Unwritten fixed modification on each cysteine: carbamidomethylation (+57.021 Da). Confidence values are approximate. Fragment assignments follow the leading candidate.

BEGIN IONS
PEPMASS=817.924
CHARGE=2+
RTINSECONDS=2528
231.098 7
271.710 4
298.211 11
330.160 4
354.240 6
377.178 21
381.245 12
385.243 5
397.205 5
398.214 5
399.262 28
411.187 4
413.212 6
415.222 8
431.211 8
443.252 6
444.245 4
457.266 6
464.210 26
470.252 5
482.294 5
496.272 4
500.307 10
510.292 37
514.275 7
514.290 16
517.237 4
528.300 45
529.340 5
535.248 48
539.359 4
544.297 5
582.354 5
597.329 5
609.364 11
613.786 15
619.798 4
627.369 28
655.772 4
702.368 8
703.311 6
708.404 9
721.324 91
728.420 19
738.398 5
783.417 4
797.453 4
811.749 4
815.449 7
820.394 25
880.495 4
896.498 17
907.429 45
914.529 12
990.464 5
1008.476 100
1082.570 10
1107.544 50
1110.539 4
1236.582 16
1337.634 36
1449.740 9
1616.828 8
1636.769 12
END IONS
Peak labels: 377.178 (y3); 464.210 (y4); 535.248 (y5); 721.324 (y6); 820.394 (y7); 907.429 (y8); 1008.476 (y9); 1107.544 (y10); 1236.582 (y11); 1337.634 (y12); 298.211 (b3); 399.262 (b4); 528.300 (b5); 627.369 (b6); 728.420 (b7); 815.449 (b8); 914.529 (b9); 517.237 (y5-H2O); 703.311 (y6-H2O); 990.464 (y9-H2O); 381.245 (b4-H2O); 510.292 (b5-H2O); 609.364 (b6-H2O); 896.498 (b9-H2O); 500.307 (a5); 231.098 (TE internal); 431.211 (TEVT internal); 443.252 (ITEV internal); 457.266 (LITE internal)
Candidate sequences:
* ALITEVTSVWASSDR (99%)
PTMs: none
Bonds covered: 10 of 14
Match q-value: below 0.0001
Species: Caulobacter vibrioides
Residues the ladder does not order: A1-I3, S13-R15

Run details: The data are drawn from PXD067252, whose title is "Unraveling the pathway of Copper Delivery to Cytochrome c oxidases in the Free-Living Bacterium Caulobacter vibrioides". Sample: Caulobacter vibrioides NA1000. Experimental condition: strain: NA1000; material: whole cells. Digestion was done with trypsin. Measured on timsTOF Pro.